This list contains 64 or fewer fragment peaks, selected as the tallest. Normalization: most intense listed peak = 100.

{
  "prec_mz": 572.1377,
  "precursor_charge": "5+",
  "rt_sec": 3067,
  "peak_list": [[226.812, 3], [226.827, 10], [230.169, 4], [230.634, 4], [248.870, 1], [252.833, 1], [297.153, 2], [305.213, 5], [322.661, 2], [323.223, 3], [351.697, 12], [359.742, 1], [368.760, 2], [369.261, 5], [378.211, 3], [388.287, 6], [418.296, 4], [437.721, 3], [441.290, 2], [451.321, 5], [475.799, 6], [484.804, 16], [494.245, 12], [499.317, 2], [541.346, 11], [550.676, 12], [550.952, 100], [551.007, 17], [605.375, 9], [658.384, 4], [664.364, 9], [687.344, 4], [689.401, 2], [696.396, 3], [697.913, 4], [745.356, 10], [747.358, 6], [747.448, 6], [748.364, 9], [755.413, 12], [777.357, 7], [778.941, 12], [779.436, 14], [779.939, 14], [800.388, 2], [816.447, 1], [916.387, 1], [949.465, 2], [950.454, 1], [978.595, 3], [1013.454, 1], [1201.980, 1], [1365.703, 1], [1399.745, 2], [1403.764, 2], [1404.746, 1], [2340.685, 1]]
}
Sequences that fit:
1) [+304.2071]-K[+304.2071]GSSLQQGFQK[+304.2071]PAQAVNR	90%
Modified residues: a TMTpro tag on the N-terminus, a TMTpro tag on K1 and a TMTpro tag on K11
Error: -1.1 ppm
Matched intensity: 20%
Bond coverage: 8 of 17
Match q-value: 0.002
Precursor neutral mass: 2855.652 Da
Peak annotations: 755.413 y7; 378.211 y7(2+); 658.384 y9(2+); 369.261 b1(2+); 441.290 b3(2+); 484.804 b4(2+); 541.346 b5(2+); 605.375 b6(2+); 697.913 b8(2+); 475.799 b4-H2O(2+); 689.401 b8-NH3(2+); 305.213 cleaved tag

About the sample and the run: The digestion used trypsin. Instrument: Orbitrap Fusion Lumos.